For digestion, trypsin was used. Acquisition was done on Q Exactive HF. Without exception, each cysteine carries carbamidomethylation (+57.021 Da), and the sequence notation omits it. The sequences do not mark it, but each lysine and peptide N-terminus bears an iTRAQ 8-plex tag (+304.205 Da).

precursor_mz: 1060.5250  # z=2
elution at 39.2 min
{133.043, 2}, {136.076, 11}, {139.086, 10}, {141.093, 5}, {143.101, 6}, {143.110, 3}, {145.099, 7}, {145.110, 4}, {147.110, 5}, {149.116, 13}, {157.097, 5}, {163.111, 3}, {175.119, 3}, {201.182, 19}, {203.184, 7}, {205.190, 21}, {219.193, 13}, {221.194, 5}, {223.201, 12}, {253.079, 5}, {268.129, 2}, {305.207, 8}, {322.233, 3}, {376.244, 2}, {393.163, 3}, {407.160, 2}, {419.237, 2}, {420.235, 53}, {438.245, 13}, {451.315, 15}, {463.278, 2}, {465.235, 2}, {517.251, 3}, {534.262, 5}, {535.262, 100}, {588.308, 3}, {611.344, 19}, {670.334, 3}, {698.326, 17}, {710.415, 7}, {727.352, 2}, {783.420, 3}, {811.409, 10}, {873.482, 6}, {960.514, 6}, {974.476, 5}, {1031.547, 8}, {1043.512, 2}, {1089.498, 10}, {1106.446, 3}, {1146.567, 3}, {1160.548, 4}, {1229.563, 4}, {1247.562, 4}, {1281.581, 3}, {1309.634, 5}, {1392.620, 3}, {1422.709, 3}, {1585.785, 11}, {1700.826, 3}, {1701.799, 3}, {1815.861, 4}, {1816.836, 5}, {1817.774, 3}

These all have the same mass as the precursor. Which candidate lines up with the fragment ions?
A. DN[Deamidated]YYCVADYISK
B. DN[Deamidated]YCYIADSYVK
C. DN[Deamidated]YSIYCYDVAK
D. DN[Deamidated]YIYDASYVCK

Answer: D

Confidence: almost certain
Interpreted peaks: 133.043 = imm(C(cam)); 136.076 = imm(Y); 420.235 = b1; 451.315 = y1; 517.251 = b2-H2O; 535.262 = b2; 611.344 = y2; 670.334 = a3; 698.326 = b3; 710.415 = y3; 783.420 = a4; 811.409 = b4; 873.482 = y4; 960.514 = y5; 974.476 = b5; 1031.547 = y6; 1089.498 = b6; 1146.567 = y7; 1160.548 = b7; 1229.563 = b8-H2O; 1247.562 = b8; 1309.634 = y8; 1392.620 = b9-H2O; 1422.709 = y9; 1585.785 = y10; 1700.826 = y11